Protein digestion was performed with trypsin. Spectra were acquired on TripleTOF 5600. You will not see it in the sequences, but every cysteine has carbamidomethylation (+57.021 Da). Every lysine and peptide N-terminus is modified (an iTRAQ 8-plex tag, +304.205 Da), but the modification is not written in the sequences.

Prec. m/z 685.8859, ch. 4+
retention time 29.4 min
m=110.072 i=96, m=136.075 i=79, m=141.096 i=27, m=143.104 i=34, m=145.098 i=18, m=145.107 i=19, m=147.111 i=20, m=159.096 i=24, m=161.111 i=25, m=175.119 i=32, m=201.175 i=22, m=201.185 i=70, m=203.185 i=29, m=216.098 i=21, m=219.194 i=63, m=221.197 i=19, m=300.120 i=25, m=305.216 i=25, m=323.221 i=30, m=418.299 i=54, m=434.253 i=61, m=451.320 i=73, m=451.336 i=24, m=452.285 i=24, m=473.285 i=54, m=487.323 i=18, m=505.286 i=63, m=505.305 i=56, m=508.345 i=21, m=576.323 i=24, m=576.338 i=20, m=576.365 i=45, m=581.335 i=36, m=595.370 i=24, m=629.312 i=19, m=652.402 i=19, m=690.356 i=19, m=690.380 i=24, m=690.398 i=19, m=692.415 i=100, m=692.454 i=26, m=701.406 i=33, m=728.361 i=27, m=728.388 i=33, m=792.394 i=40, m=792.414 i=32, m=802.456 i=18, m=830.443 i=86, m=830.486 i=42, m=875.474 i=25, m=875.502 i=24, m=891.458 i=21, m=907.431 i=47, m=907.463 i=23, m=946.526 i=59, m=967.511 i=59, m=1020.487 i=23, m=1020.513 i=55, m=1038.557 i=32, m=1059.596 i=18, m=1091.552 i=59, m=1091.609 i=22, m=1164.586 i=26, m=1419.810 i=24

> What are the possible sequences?
- ISAPSDAIYVGLGTHYVPSGK (prob. 99%)

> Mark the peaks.
110.072 is imm(H) | 136.075 is imm(Y) | 300.120 is PSD internal | 418.299 is b(1)+ | 451.320 is y(1)+ | 487.323 is b(2)-H2O+ | 508.345 is y(2)+ | 576.365 is b(3)+ | 595.370 is y(3)+ | 692.415 is y(4)+ | 701.406 is y(11)-H2O++ | 875.474 is b(6)+ | 946.526 is b(7)+ | 1059.596 is b(8)+ | 1091.609 is y(7)+ | 1419.810 is y(11)+

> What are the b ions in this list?
b1, b3, b6, b7 and b8.

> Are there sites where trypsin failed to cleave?
No missed sites.

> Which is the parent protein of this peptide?
3-hydroxyisobutyryl-CoA hydrolase (Ahy_A03g014327, A0A445DXE5), residues 252 to 272; it is shared, with other genes numbering 1.